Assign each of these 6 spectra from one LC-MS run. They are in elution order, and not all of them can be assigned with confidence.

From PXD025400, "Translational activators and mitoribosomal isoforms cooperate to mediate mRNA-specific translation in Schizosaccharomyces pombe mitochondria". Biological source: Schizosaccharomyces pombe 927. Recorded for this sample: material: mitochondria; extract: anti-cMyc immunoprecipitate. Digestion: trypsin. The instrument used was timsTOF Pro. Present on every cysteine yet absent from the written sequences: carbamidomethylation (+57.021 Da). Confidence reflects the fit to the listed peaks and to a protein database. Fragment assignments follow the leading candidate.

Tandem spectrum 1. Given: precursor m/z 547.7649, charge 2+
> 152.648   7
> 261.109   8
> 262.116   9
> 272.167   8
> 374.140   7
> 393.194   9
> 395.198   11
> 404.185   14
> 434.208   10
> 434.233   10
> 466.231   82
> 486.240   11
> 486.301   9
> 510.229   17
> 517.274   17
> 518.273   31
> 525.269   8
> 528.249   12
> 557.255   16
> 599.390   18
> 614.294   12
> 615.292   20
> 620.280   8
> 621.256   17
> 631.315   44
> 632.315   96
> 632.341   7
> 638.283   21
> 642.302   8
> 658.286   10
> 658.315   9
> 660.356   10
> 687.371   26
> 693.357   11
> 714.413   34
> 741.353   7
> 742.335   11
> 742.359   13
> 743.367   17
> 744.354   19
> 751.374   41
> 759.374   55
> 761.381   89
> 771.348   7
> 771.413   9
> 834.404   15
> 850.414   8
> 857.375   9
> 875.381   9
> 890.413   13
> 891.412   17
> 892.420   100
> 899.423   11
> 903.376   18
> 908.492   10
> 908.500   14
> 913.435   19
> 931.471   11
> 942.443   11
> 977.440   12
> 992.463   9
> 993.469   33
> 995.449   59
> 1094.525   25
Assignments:
395.198	y3
510.229	y4
638.283	y5
751.374	y6
995.449	y8
620.280	y5-H2O
621.256	y5-NH3
687.371	y6-CH4SO
834.404	y7-CH4SO
977.440	y8-H2O
1094.525	precursor
Rank 1: VPM(+15.99)LQDTM(+15.99)K [90%]
Elemental formula: C45H79N11O16S2
Monoisotopic mass: 1093.5148 Da
Share of listed intensity explained: 19%
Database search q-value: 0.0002
Protein: Alpha-1,2-galactosyltransferase (gma12, Q09174)

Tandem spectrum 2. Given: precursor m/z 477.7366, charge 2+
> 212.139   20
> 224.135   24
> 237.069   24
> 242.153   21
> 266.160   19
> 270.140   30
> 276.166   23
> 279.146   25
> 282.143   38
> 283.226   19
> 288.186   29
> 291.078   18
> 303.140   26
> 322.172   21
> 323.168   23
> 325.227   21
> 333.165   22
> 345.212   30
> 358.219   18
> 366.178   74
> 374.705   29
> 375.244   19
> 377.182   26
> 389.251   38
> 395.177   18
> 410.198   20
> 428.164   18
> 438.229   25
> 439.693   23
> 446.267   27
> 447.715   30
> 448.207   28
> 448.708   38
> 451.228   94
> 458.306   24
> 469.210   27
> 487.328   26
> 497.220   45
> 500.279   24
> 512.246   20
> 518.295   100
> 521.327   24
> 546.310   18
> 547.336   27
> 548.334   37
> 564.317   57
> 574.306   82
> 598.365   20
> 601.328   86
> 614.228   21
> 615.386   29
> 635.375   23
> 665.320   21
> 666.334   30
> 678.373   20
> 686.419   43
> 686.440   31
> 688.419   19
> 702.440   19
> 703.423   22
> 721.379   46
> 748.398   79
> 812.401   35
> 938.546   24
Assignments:
276.166	y2
389.251	y3
518.295	y4
665.320	y5
333.165	y5 2+
812.401	y6
500.279	y4-H2O
601.328	y5-CH4SO
748.398	y6-CH4SO
Rank 1: AAFM(+15.99)EITR [90%]
Elemental formula: C41H67N11O13S
Monoisotopic mass: 953.4641 Da
Share of listed intensity explained: 21%
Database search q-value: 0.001
Protein: Putative lysine N-acyltransferase C17G9.06c (SPBC17G9.06c, Q9UUE3)

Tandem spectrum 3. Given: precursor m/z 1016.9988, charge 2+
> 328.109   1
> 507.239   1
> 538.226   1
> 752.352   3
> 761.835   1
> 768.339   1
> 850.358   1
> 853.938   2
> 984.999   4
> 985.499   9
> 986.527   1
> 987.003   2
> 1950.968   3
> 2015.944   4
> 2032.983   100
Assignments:
538.226	y4
752.352	y6
984.999	precursor-CH4SO 2+
2032.983	precursor
985.499	precursor-CH4SO 2+ isotope
Rank 1: NIEQARPTEEITIEDM(+15.99)K [60%]

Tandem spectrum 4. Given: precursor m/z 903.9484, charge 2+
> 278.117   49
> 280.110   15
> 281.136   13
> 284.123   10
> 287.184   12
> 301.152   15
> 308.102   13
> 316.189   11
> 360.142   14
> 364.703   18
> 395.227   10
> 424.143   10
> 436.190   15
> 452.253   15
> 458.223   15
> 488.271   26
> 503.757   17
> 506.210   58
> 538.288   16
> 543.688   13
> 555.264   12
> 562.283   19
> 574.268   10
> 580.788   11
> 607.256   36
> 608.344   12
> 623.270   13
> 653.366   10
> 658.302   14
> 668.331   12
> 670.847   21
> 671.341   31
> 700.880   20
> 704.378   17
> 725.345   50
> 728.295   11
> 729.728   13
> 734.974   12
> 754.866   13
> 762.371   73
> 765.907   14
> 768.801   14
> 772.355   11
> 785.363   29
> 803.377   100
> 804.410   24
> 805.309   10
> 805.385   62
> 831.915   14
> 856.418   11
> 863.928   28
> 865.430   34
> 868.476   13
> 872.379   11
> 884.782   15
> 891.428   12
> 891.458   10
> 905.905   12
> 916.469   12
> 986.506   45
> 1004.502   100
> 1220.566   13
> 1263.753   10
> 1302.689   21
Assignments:
278.117	y2
506.210	y4
607.256	y5
803.377	y7
916.469	y8
671.341	b6
891.428	b8
1004.502	b9
785.363	y7-H2O
986.506	b9-H2O
301.152	int KGD
360.142	int PMM
395.227	int PVTP
Rank 1: EIKGDQYGLPVTPMMQ [90%]
Elemental formula: C79H127N19O25S2
Monoisotopic mass: 1805.8692 Da
Share of listed intensity explained: 37%
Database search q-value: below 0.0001
Protein: Protein transport protein sec61 subunit alpha (sec61, P79088)

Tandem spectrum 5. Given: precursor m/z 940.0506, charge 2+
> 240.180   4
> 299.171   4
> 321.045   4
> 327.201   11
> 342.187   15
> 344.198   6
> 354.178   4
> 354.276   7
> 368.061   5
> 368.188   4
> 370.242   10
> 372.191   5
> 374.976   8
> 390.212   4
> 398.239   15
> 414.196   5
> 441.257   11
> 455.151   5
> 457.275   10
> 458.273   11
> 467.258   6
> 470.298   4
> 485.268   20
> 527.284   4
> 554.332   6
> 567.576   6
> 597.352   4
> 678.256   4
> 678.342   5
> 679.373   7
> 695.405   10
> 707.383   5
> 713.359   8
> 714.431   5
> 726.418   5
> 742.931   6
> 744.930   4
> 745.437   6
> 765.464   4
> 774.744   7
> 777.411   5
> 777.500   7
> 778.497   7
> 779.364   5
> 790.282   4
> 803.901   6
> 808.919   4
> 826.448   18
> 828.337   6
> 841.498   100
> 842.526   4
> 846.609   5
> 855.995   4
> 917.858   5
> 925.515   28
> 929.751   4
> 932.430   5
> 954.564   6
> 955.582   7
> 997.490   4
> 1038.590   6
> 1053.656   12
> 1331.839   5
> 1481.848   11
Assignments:
841.498	y7
954.564	y8
1053.656	y9
1481.848	y13
327.201	b3
398.239	b4
485.268	b5
695.405	b7
826.448	b8
925.515	b9
1038.590	b10
777.500	y7-CH4SO
467.258	b5-H2O
370.242	a4
457.275	a5
299.171	int INA
344.198	int IMV
554.332	int PIMVI
Rank 1: VINASPIMVIPPLVLM(+15.99)R [90%]
Elemental formula: C86H151N21O21S2
Monoisotopic mass: 1878.0835 Da
Share of listed intensity explained: 52%
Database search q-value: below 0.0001
Protein: Sideroflexin fsf1 (fsf1, O13793)

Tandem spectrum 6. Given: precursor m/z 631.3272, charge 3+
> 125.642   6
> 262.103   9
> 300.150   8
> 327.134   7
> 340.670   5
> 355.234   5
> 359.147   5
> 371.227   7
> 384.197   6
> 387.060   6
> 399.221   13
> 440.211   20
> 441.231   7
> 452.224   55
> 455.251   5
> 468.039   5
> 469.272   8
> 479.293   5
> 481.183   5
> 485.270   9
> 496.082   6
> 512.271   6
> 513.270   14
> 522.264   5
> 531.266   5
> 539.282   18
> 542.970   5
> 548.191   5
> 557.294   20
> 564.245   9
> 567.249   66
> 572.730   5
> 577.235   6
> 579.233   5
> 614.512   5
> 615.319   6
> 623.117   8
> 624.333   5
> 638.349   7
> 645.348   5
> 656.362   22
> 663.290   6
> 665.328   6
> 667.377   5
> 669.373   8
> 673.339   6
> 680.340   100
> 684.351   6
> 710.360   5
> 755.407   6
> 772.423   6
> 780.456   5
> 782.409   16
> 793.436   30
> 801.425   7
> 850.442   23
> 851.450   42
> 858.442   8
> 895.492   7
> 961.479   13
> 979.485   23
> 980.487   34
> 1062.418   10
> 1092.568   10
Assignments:
452.224	y3
567.249	y4
680.340	y5
340.670	y5 2+
793.436	y6
850.442	y7
979.485	y8
1092.568	y9
300.150	b3
399.221	b4
557.294	b6
656.362	b7
961.479	y8-H2O
539.282	b6-H2O
638.349	b7-H2O
782.409	b9-H2O
895.492	b10-H2O
371.227	a4
Rank 1: DIAVSAVGSIEGLLDYNR [99%]
Elemental formula: C82H134N22O29
Monoisotopic mass: 1890.9687 Da
Share of listed intensity explained: 55%
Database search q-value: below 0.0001
Protein: Probable mitochondrial-processing peptidase subunit beta (qcr1, Q9P7X1)